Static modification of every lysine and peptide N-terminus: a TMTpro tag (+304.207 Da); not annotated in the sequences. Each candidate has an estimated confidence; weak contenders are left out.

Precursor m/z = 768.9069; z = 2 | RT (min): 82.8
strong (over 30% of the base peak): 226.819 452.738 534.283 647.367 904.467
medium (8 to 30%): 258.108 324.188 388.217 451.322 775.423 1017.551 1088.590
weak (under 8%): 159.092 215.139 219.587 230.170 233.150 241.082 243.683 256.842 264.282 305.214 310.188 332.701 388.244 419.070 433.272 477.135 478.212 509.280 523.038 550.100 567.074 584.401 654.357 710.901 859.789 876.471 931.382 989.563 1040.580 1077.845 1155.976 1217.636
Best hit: NDLQEIAESTL [0.99]
Mods: only the fixed ones
Precursor error: -0.7 ppm
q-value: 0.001
Species: Bdellovibrio bacteriovorus
Order not fixed by the main ion series: N1-D2, T10-L11
Annotated peaks: 215.139: y_2-H2O, 233.150: y_2, 258.108: int. QE, 305.214: whole tag, 534.283: b_2, 647.367: b_3, 775.423: b_4, 876.471: a_5, 904.467: b_5, 989.563: a_6, 1017.551: b_6, 1088.590: b_7, 1217.636: b_8

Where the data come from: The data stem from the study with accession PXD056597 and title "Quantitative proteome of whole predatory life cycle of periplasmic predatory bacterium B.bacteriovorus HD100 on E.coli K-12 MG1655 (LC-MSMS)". Sample organism: Bdellovibrio bacteriovorus HD100. The sample: strain: HD100 and K-12 MG1655; material: cell pellet; genotype: wild type; medium: Ca/HEPES buffer. Proteolytic enzyme: trypsin. Instrument for these spectra: Orbitrap Fusion Lumos.